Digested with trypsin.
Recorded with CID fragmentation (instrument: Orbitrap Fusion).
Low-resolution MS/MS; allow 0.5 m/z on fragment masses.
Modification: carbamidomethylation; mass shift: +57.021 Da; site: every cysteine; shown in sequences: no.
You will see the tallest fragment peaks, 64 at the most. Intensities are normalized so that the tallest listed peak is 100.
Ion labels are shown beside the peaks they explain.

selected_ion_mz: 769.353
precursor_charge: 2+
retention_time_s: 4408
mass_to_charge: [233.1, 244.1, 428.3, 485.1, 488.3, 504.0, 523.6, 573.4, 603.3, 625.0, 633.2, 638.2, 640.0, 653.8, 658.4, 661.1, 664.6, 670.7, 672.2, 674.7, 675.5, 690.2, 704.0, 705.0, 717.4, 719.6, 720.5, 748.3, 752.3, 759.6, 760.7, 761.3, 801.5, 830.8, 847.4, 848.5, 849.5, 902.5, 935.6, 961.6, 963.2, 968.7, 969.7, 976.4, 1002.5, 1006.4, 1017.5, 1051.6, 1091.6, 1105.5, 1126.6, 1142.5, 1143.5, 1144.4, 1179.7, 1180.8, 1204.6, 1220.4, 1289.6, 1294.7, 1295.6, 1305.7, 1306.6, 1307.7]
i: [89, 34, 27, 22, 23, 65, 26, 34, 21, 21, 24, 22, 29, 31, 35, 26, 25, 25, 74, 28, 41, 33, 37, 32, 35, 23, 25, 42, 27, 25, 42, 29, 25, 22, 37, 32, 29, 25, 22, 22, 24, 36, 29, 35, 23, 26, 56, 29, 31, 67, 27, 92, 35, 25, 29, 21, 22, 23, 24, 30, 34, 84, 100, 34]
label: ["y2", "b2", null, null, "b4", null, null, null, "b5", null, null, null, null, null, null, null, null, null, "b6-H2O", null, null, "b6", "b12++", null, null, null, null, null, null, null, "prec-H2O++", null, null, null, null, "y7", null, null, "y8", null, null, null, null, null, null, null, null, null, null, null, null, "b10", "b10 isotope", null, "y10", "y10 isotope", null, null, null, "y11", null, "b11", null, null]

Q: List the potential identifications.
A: NEDEDSPNKLYTL
Reliability: very high

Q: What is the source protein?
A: Large ribosomal subunit protein eL31 (RPL31, P62899), residues 93 to 105.

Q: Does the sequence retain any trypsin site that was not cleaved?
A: Number missed: 1, directly after K9.

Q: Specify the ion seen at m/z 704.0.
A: m/z 704.0 is assigned as b12++, that is, the first 12 residues (NEDEDSPNKLYT), charge 2+.